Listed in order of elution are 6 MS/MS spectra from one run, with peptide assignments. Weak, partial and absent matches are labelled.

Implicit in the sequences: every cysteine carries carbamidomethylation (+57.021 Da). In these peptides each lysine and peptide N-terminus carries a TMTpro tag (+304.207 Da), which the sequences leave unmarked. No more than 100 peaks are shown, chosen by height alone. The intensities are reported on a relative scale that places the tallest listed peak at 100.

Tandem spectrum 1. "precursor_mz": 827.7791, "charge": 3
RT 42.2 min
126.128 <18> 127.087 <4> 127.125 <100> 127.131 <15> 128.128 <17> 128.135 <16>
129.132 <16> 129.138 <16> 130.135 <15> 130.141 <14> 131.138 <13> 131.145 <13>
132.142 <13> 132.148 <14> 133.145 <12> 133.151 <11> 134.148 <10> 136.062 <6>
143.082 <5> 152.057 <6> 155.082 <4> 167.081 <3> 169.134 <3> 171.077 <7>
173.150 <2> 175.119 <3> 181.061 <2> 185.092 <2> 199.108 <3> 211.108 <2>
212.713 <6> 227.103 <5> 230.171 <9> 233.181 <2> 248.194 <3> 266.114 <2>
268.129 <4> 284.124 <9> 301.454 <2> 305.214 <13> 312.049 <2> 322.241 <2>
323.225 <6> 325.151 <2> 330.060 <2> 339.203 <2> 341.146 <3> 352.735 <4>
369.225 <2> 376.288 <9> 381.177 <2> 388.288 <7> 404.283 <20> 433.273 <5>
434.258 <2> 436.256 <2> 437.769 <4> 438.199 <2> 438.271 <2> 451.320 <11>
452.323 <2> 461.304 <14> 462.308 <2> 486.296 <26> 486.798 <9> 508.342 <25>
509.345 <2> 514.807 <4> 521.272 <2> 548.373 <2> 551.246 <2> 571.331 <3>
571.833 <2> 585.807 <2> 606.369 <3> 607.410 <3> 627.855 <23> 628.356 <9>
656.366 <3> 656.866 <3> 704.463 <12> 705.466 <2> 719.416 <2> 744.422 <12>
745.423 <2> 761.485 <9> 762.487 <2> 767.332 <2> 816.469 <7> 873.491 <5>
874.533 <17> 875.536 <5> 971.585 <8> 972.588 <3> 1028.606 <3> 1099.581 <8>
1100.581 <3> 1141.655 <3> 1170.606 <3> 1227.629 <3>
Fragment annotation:
451.320 y1+ +K
508.342 y2+ +G
607.410 y3+ +V
704.463 y4+ +P
352.735 y4++
761.485 y5+ +G
874.533 y6+ +P(+15.99)
437.769 y6++
971.585 y7+ +P
486.296 y7++
1028.606 y8+ +G
514.807 y8++
1141.655 y9+ +P(+15.99)
571.331 y9++
627.855 y10++ +P(+15.99)
656.366 y11++ +G
404.283 b1+ +V
461.304 b2+ +G
744.422 b5+ +P(+15.99)P(+15.99)G
1170.606 b10+
1227.629 b11+ +G
376.288 a1+
127.087 internal-GP-CO
143.082 internal-GP(+15.99)-CO
155.082 internal-GP
167.081 internal-PS-H2O
171.077 internal-GP(+15.99)
185.092 internal-PS
199.108 internal-P(+15.99)P(+15.99)-CO
211.108 internal-PP(+15.99)
227.103 internal-P(+15.99)P(+15.99)
268.129 internal-P(+15.99)GP
284.124 internal-GP(+15.99)P(+15.99)
325.151 internal-GPP(+15.99)G
341.146 internal-GP(+15.99)P(+15.99)G
381.177 internal-P(+15.99)P(+15.99)GP
438.199 internal-P(+15.99)GPP(+15.99)G
521.272 internal-PP(+15.99)GPVG
551.246 internal-P(+15.99)P(+15.99)GPP(+15.99)G
305.214 tag ion
126.128 reporter ion
127.125 reporter ion
127.131 reporter ion
128.128 reporter ion
128.135 reporter ion
129.132 reporter ion
129.138 reporter ion
130.135 reporter ion
130.141 reporter ion
131.138 reporter ion
131.145 reporter ion
132.142 reporter ion
132.148 reporter ion
133.145 reporter ion
133.151 reporter ion
134.148 reporter ion
438.271 y6++ M+1
452.323 y1+ M+1
462.308 b2+ M+1
486.798 y7++ M+1
509.345 y2+ M+1
571.833 y9++ M+1
628.356 y10++ M+1
656.866 y11++ M+1
705.466 y4+ M+1
745.423 b5+ M+1
762.487 y5+ M+1
875.536 y6+ M+1
972.588 y7+ M+1
Best hit: VGP(+15.99)P(+15.99)GPSGNAGP(+15.99)P(+15.99)GPP(+15.99)GPVGK - 75%

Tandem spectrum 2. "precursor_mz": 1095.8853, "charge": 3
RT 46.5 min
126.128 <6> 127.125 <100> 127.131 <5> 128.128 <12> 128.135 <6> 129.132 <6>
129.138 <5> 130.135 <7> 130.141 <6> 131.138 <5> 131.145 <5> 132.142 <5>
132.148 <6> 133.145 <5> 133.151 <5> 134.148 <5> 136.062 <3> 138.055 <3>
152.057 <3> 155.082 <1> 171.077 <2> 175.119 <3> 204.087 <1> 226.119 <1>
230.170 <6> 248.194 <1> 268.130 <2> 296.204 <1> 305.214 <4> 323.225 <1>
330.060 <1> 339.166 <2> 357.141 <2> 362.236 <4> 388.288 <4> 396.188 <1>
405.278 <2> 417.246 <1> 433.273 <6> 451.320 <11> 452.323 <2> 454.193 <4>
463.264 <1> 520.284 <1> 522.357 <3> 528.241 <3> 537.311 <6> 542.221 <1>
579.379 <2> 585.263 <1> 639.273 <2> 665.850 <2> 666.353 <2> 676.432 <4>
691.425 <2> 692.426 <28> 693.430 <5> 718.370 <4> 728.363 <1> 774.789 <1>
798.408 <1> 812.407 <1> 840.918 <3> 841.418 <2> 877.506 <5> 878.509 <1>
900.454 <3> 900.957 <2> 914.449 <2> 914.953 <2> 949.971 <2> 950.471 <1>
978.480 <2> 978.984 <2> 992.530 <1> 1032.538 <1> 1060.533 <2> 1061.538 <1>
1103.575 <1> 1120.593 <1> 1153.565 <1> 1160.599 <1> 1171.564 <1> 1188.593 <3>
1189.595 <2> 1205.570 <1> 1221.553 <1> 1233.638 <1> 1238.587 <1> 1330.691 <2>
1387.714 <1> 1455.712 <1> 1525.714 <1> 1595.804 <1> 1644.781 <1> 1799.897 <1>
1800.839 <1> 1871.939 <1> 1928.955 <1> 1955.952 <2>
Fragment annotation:
451.320 y1+ +K
522.357 y2+ +A
579.379 y3+ +G
692.426 y4+ +P(+15.99)
877.506 y6+ +GQ
992.530 y7+ +D
1120.593 y9+ +GA
1233.638 y10+ +P(+15.99)
1330.691 y11+ +P
665.850 y11++
1387.714 y12+ +G
362.236 b1+ +G
433.273 b2+ +A
718.370 b5+ +P(+15.99)GD
1060.533 b8+ +RGE
1188.593 b10+ +AG
1455.712 b13+ +PP(+15.99)G
728.363 b13++
812.407 b15++ +PA
840.918 b16++ +G
914.449 b17++ +F
949.971 b18++ +A
1955.952 b19+ +G
978.480 b19++
1103.575 y9-NH3+
1171.564 b10-NH3+
405.278 a2+
1032.538 a8+
1160.599 a10+
155.082 internal-GP
171.077 internal-P(+15.99)G
226.119 internal-AGP
268.130 internal-GPP(+15.99)
339.166 internal-AGPP(+15.99)
357.141 internal-AP(+15.99)GD
396.188 internal-P(+15.99)GPAG
454.193 internal-PP(+15.99)GAD
542.221 internal-P(+15.99)GADGQ
305.214 tag ion
126.128 reporter ion
127.125 reporter ion
127.131 reporter ion
128.128 reporter ion
128.135 reporter ion
129.132 reporter ion
129.138 reporter ion
130.135 reporter ion
130.141 reporter ion
131.138 reporter ion
131.145 reporter ion
132.142 reporter ion
132.148 reporter ion
133.145 reporter ion
133.151 reporter ion
134.148 reporter ion
452.323 y1+ M+1
666.353 y11++ M+1
693.430 y4+ M+1
841.418 b16++ M+1
878.509 y6+ M+1
914.953 b17++ M+1
950.471 b18++ M+1
978.984 b19++ M+1
1061.538 b8+ M+1
1189.595 b10+ M+1
Best hit: GAP(+15.99)GDRGEAGPP(+15.99)GPAGFAGPP(+15.99)GADGQP(+15.99)GAK - 70%

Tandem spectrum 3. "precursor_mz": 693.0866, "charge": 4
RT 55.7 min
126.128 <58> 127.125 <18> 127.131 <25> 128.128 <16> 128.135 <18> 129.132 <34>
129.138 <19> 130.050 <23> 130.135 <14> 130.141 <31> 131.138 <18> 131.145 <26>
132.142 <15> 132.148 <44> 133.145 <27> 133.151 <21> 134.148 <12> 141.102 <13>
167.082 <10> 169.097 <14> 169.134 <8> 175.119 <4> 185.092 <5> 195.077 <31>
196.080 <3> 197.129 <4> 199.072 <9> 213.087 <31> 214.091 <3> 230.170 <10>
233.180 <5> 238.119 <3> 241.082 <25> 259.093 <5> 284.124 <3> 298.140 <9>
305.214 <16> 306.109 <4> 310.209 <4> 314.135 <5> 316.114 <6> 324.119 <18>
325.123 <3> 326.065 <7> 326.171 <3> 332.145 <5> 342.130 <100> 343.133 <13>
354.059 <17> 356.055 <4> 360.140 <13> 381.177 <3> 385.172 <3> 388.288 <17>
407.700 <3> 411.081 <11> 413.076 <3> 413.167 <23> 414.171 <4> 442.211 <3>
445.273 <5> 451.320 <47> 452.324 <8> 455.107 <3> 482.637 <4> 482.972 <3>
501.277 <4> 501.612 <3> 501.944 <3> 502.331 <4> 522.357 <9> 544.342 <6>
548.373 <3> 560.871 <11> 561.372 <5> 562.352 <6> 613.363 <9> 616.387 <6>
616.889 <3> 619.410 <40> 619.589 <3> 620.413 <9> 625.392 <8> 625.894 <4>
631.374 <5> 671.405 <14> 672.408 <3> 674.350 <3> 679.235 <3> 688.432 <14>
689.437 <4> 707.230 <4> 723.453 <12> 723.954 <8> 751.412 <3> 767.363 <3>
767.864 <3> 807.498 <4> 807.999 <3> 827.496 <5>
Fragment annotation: none
Best hit: not identified

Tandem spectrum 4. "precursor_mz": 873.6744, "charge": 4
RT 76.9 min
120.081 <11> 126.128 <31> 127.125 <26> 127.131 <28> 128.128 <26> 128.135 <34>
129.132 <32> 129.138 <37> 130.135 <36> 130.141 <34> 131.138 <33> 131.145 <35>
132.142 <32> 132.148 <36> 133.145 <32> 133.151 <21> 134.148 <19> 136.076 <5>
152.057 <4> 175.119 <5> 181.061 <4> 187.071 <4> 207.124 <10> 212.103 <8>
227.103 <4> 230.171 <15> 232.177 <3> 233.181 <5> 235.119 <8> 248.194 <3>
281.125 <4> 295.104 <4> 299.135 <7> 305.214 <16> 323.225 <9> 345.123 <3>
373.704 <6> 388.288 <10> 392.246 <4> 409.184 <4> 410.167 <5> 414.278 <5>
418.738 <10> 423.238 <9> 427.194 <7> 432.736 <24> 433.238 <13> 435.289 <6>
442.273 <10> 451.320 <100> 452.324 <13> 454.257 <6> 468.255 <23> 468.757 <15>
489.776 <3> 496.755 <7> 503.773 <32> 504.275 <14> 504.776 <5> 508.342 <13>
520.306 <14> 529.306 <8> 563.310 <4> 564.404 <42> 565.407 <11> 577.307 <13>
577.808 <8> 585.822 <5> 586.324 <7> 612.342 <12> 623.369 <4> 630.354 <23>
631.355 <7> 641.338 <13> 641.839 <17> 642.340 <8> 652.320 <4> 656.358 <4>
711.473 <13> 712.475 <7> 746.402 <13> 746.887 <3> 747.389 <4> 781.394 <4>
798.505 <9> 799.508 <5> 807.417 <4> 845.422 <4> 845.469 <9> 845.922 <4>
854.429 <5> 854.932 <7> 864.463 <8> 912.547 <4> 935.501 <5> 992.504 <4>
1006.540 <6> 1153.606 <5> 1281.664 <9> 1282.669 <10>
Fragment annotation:
451.320 y1+ +K
564.404 y2+ +I
711.473 y3+ +F
798.505 y4+ +S
912.547 y5+ +N
442.273 b1+ +H
529.306 b2+ +S
630.354 b3+ +T
864.463 b5+ +PH
432.736 b5++
935.501 b6+ +A
468.255 b6++
1006.540 b7+ +A
503.773 b7++
1153.606 b8+ +F
577.307 b8++
1281.664 b9+ +Q
641.338 b9++
746.887 b11++ +PN
854.429 b13++ +SQ
612.342 b3-H2O+
781.394 b12-H2O++
845.422 b13-H2O++
414.278 a1+
187.071 internal-GE
207.124 internal-PH-CO
212.103 internal-PN
235.119 internal-PH
281.125 internal-PNS-H2O
299.135 internal-PNS
427.194 internal-QPNS
652.320 internal-PHAAFQ
120.081 immonium F
305.214 tag ion
126.128 reporter ion
127.125 reporter ion
127.131 reporter ion
128.128 reporter ion
128.135 reporter ion
129.132 reporter ion
129.138 reporter ion
130.135 reporter ion
130.141 reporter ion
131.138 reporter ion
131.145 reporter ion
132.142 reporter ion
132.148 reporter ion
133.145 reporter ion
133.151 reporter ion
134.148 reporter ion
433.238 b5++ M+1
452.324 y1+ M+1
468.757 b6++ M+1
504.275 b7++ M+1
504.776 b7++ M+2
565.407 y2+ M+1
577.808 b8++ M+1
631.355 b3+ M+1
641.839 b9++ M+1
642.340 b9++ M+2
712.475 y3+ M+1
747.389 b11++ M+1
799.508 y4+ M+1
845.922 b13-H2O++ M+1
854.932 b13++ M+1
1282.669 b9+ M+1
Best hit: HSTPHAAFQPNSQIGEEM(+15.99)S(+79.97)QNSFIK at M+2 - 60%; or HSTPHAAFQPNS(+79.97)QIGEEM(+15.99)SQNSFIK at M+2 - 30%
Source protein: Apoptotic chromatin condensation inducer in the nucleus (Acin1, Q9JIX8)
Protein positions: 114-138
Species: Mus musculus

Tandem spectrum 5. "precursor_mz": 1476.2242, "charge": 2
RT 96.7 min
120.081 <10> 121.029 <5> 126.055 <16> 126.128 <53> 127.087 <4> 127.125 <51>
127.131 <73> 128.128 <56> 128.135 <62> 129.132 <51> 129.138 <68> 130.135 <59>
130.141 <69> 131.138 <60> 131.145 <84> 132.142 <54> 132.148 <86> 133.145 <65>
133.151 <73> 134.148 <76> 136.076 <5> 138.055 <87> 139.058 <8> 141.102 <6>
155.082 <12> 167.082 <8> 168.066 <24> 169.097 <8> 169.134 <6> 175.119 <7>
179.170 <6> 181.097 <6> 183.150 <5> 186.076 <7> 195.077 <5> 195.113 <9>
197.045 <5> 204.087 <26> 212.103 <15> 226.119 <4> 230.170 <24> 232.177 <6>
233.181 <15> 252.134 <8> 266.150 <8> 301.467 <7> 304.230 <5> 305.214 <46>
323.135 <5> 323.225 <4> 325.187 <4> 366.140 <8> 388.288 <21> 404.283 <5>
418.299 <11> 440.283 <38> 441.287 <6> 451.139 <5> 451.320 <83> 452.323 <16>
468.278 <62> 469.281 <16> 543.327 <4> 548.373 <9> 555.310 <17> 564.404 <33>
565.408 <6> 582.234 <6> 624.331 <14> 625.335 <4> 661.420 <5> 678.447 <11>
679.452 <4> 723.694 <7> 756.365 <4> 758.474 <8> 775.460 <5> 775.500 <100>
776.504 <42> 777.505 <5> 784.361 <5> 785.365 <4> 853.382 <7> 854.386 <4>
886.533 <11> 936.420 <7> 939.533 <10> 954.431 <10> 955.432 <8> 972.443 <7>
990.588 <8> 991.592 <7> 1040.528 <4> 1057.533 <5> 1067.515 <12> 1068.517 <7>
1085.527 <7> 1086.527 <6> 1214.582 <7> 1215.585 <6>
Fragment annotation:
451.320 y1+ +K
564.404 y2+ +L
678.447 y3+ +N
775.500 y4+ +P
990.588 y6+ +SQ
468.278 b1+ +Y
555.310 b2+ +S
661.420 y3-NH3+
758.474 y4-NH3+
886.533 y5-NH3+
624.331 b3-H2O+
784.361 b4-H2O+
972.443 b6-H3PO4+
1085.527 b7-H3PO4+
440.283 a1+
212.103 internal-PN
226.119 internal-QP
325.187 internal-PNL
120.081 immonium F
136.076 immonium Y
305.214 tag ion
126.128 reporter ion
127.125 reporter ion
127.131 reporter ion
128.128 reporter ion
128.135 reporter ion
129.132 reporter ion
129.138 reporter ion
130.135 reporter ion
130.141 reporter ion
131.138 reporter ion
131.145 reporter ion
132.142 reporter ion
132.148 reporter ion
133.145 reporter ion
133.151 reporter ion
134.148 reporter ion
441.287 a1+ M+1
452.323 y1+ M+1
469.281 b1+ M+1
565.408 y2+ M+1
625.335 b3-H2O+ M+1
679.452 y3+ M+1
776.504 y4+ M+1
777.505 y4+ M+2
785.365 b4-H2O+ M+1
991.592 y6+ M+1
1086.527 b7-H3PO4+ M+1
Best hit: YSSCST(+79.97)IFLDDSTVSQPNLK at M+1 - 55%; or YSSCSTIFLDDS(+79.97)TVSQPNLK at M+1 - 15%; or YSSCSTIFLDDST(+79.97)VSQPNLK at M+1 - 10%; or YSS(+79.97)CSTIFLDDSTVSQPNLK at M+1 - 10%
Source protein: Cyclin-Y (Ccny, Q8BGU5)
Protein positions: 98-117
Species: Mus musculus

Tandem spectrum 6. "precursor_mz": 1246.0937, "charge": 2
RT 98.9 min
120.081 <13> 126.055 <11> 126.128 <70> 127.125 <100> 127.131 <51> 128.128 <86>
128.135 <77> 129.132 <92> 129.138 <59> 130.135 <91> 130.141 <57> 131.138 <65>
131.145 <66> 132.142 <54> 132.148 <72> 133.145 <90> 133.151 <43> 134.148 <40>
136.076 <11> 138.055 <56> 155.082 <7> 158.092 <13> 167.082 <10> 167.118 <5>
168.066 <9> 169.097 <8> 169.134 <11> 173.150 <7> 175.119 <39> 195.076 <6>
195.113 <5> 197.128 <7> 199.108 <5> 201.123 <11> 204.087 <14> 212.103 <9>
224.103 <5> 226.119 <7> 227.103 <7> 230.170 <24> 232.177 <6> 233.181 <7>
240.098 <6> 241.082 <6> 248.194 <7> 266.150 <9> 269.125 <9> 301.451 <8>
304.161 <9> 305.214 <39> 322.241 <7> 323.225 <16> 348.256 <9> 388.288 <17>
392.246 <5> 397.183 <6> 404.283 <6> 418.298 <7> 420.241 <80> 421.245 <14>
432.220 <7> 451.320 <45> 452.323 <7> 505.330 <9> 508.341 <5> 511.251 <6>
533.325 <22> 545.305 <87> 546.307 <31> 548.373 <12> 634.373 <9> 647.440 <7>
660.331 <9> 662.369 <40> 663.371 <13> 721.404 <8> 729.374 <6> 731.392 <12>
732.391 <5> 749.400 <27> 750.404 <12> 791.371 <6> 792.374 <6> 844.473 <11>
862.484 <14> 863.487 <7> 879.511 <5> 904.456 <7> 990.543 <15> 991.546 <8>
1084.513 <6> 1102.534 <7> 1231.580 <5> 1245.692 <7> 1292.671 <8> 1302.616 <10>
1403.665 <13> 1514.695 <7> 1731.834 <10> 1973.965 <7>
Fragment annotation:
175.119 y1+ +R
304.161 y2+ +E
432.220 y3+ +Q
545.305 y4+ +L
660.331 y5+ +D
791.371 y6+ +M
904.456 y7+ +L
420.241 b1+ +D
533.325 b2+ +L
662.369 b3+ +E
749.400 b4+ +S
862.484 b5+ +L
990.543 b6+ +Q
158.092 y1-NH3+
731.392 b4-H2O+
844.473 b5-H2O+
392.246 a1+
505.330 a2+
634.373 a3+
721.404 a4+
201.123 internal-SL
305.214 tag ion
126.128 reporter ion
127.125 reporter ion
127.131 reporter ion
128.128 reporter ion
128.135 reporter ion
129.132 reporter ion
129.138 reporter ion
130.135 reporter ion
130.141 reporter ion
131.138 reporter ion
131.145 reporter ion
132.142 reporter ion
132.148 reporter ion
133.145 reporter ion
133.151 reporter ion
134.148 reporter ion
421.245 b1+ M+1
546.307 y4+ M+1
663.371 b3+ M+1
732.391 b4-H2O+ M+1
750.404 b4+ M+1
792.374 y6+ M+1
863.487 b5+ M+1
991.546 b6+ M+1
Best hit: DLESLQTAEQS(+79.97)LMDLQER at M+1 - 70%; or DLESLQT(+79.97)AEQSLMDLQER at M+1 - 25%
Source protein: Stromal interaction molecule 2 (Stim2, P83093)
Protein positions: 251-268
Species: Mus musculus

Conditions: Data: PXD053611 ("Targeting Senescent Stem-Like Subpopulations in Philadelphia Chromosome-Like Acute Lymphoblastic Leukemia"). The sample analysed here came from Mus musculus. Sample details: run type: fraction series; material: leukemia cells from xenograft; health: CRLF2-rearranged Ph-like B-cell acute lymphoblastic leukemia; treatment: ruxolitinib in vivo; extract: TiO2 phosphopeptide enrichment; mixed channels: ruxolitinib 0, 3, 7, 28, 56 days in two xenograft models; fraction: 14. Proteins were proteolysed with trypsin. Tandem mass spectra were obtained on Q Exactive HF by means of HCD fragmentation.